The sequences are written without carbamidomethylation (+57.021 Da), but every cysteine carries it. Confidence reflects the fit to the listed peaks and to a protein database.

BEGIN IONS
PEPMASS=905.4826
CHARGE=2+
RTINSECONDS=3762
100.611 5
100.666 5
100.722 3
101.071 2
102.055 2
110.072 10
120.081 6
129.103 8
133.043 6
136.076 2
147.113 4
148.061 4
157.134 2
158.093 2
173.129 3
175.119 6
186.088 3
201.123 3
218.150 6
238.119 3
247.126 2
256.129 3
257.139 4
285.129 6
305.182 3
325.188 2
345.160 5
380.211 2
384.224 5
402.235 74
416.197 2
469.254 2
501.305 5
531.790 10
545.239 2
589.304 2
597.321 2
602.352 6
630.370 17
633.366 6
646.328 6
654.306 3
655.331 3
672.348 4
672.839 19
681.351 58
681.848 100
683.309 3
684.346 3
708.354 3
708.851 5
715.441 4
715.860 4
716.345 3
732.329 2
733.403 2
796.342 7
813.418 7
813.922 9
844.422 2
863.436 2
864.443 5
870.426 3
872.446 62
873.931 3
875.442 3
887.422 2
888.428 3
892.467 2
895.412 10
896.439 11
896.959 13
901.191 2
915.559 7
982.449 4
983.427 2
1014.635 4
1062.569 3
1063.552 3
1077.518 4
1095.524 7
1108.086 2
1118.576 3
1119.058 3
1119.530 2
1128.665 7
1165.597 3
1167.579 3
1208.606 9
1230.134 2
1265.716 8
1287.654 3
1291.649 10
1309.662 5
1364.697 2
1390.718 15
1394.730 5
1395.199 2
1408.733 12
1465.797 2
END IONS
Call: ALCAEHNVSLLTVPSAK (confidence 99%)
Modified residues: only the fixed ones
Chemical formula: C78H132N22O25S
Calculated mass: 1808.9455 Da
Explained intensity: 42%
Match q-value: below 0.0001
Observed mass: 1808.951 Da
Stretches of unproven order: A1-L2
Fragment assignments:
- 402.235: y(4)
- 1390.718: b(13)-H2O
- 896.959: prec-NH3²⁺
- 1408.733: b(13)
- 895.412: b(8)
- 1291.649: b(12)-H2O
- 110.072: immonium H
- 1208.606: b(11)
- 813.922: y(15)²⁺+i
- 129.103: y(1)-H2O
- 1265.716: y(12)
- 813.418: y(15)²⁺
- 1128.665: y(11)
- 796.342: b(7)
- 915.559: y(9)
- 1095.524: b(10)
- 633.366: y(12)²⁺
- 602.352: y(6)
- 646.328: b(12)-H2O²⁺
- 133.043: immonium C(cam)
- 218.150: y(2)
- 501.305: y(5)
- 1309.662: b(12)
- 345.160: b(3)
- 384.224: y(4)-H2O
- 147.113: y(1)
- 1077.518: b(10)-H2O
- 715.441: y(7)
- 982.449: b(9)
- 1014.635: y(10)
- 655.331: b(12)²⁺
- 256.129: internal-PSA
- 238.119: internal-PSA-H2O
- 305.182: y(3)
- 201.123: y(2)-NH3
- 545.239: b(5)
- 416.197: b(4)
- 157.134: a(2)
- 1465.797: y(14)
- 733.403: y(14)²⁺
- 102.055: immonium E

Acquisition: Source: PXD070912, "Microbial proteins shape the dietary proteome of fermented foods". The proteins were cleaved with trypsin. The peptide ions were fragmented by HCD; the mass spectrometer was Orbitrap Exploris 480.